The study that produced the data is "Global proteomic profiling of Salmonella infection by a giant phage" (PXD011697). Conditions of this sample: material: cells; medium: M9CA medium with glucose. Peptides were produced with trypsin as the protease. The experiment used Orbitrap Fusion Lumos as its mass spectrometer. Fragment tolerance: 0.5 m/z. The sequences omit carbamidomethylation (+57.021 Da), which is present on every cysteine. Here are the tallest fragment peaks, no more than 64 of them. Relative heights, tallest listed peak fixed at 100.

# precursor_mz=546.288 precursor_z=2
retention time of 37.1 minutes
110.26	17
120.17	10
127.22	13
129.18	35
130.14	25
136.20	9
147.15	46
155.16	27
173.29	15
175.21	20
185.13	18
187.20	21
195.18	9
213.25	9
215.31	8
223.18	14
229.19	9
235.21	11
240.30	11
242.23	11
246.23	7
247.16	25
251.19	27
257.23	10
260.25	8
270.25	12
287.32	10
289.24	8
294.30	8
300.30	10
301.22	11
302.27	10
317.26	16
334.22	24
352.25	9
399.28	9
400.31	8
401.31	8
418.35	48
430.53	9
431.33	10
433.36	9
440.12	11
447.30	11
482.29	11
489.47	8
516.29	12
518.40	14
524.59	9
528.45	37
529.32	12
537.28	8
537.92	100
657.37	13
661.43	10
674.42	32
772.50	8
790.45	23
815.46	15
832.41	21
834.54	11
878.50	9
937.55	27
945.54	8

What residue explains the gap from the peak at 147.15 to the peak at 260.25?
Measured gap 113.10 versus residue mass 113.08: a match to leucine or isoleucine (L/I).

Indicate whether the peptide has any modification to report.
Yes. What should be reported: an acetaldehyde adduct on the N-terminus.

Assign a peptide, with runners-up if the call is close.
[Delta:H(2)C(2)]-KFEQDTGIK
Certainty: probable
Not ruled out: none

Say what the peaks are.
418.35 y4
147.15 y1
129.18 y1-H2O
674.42 b5
155.16 b1
937.55 y8
790.45 y7
832.41 b7
317.26 y3
815.46 b7-NH3
127.22 a1
657.37 b5-NH3
516.29 y5-NH3
242.23 y2-H2O
431.33 b3
302.27 b2
120.17 imm. F
661.43 y6
260.25 y2
537.28 precursor-H2O 2+
945.54 b8

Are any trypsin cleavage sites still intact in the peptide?
The sequence shows 1: after K1.

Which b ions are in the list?
b1, b2, b3, b5, b7 and b8.

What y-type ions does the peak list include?
y1, y2, y3, y4, y6, y7 and y8.